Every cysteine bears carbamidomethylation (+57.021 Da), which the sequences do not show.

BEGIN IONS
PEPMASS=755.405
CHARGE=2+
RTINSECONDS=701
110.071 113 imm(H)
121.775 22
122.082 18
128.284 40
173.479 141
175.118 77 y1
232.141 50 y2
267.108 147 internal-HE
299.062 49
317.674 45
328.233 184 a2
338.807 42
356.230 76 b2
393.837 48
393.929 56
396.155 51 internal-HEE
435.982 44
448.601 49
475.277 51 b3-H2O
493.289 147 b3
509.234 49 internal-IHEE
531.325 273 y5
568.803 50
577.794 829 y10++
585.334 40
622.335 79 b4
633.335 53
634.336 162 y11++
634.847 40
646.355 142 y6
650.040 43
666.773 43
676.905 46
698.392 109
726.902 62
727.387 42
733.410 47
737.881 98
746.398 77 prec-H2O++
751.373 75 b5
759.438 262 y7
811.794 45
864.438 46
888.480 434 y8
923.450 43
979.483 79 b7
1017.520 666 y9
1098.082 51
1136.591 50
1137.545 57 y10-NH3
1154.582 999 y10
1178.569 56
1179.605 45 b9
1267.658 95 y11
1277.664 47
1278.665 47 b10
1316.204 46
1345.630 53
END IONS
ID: K[GG]IHEELDTVVGR
Confidence: high, 99%
Backbone bonds with an ion: 10 of 11
Protein match: Cytochrome P450 1A2 (Cyp1a2, P00186)
Organism: Mus musculus
Neutral mass: 1508.795 Da

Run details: Sample: Mus musculus. The peptides result from digestion with trypsin. Instrument = Orbitrap Fusion; fragmentation = HCD.